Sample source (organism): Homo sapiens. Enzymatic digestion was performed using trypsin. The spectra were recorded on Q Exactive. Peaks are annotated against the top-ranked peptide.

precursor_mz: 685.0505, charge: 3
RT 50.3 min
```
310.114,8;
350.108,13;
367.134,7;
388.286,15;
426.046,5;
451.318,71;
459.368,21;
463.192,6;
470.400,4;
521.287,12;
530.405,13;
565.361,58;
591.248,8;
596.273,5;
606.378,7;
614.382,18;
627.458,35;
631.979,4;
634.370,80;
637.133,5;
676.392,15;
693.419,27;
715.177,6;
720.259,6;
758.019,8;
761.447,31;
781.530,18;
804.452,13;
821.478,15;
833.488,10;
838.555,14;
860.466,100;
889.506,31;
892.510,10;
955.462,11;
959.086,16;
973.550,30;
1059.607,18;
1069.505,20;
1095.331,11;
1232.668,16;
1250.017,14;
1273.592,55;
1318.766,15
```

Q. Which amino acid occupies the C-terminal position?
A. K = lysine.

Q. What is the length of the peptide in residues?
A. Its length is 13 residues.

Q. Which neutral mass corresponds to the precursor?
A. 2052.130 Da, from (m/z − 1.00728) × 3.

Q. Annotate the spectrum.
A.
y1 +K(tmtpro): 451.318
y2 +N: 565.361
y3 +Q: 693.419
y4 +Q: 821.478
y5 +A: 892.510
b2 +(tmtpro)-ES: 521.287
b3 +L: 634.370
b5 +PE: 860.466
b6 +L: 973.550
b9 +STA: 1232.668
y3-NH3: 676.392
y4-NH3: 804.452
a3: 606.378

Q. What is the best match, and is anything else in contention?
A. {"(tmtpro)-ESLPELSTAQQNK(tmtpro)": 0.99}

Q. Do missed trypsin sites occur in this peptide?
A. Count: 0.

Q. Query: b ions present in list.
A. b2, b3, b5, b6 and b9.

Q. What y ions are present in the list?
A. y1, y2, y3, y4 and y5.